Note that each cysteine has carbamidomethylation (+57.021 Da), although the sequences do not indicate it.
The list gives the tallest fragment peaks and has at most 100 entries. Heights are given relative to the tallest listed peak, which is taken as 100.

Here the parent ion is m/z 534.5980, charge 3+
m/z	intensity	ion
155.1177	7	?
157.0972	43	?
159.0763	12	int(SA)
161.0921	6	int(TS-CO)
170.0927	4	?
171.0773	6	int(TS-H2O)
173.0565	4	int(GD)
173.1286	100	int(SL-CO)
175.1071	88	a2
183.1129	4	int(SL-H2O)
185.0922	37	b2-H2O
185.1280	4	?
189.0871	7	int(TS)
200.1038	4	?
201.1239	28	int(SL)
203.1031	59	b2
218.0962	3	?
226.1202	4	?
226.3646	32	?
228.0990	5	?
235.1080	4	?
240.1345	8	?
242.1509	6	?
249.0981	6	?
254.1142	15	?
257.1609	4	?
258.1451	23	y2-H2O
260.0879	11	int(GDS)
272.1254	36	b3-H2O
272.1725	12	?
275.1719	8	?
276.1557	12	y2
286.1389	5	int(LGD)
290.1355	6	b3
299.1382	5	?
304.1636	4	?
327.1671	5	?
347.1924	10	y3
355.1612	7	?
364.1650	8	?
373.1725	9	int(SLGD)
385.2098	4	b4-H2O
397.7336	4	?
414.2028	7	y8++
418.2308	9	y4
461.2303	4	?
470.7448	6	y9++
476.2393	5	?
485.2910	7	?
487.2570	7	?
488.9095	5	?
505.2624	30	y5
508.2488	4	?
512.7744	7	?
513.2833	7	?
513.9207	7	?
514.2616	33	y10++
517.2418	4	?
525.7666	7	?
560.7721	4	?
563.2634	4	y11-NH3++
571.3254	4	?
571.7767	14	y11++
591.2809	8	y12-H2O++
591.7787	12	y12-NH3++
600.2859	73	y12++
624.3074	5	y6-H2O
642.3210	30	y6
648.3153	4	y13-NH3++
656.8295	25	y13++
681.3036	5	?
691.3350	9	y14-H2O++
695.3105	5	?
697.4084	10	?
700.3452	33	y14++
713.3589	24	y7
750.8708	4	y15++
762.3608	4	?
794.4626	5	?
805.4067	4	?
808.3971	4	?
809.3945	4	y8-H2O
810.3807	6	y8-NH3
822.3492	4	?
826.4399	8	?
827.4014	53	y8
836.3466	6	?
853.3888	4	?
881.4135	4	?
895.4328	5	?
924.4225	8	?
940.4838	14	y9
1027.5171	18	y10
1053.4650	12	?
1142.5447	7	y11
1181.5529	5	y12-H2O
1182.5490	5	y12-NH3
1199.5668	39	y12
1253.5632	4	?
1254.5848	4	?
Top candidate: TTSLGDSLNAHSAAEK
Posterior probability: 99%
Chemical formula: C65H108N20O27
Monoisotopic mass: 1600.7693 Da
Share of listed intensity explained: 72%
Backbone bonds with an ion: 14 of 15
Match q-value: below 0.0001
Source protein: Protein Shroom2 (SHROOM2, Q13796)
Residues whose order the peaks leave open: E15-K16

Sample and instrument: Origin (species): Homo sapiens. The sample: strain: MCF7; material: cells; extract: pan-14-3-3 immunoprecipitation. Proteins were proteolysed with trypsin. The fragmentation method was HCD, and the measurements were made on Orbitrap Exploris 480.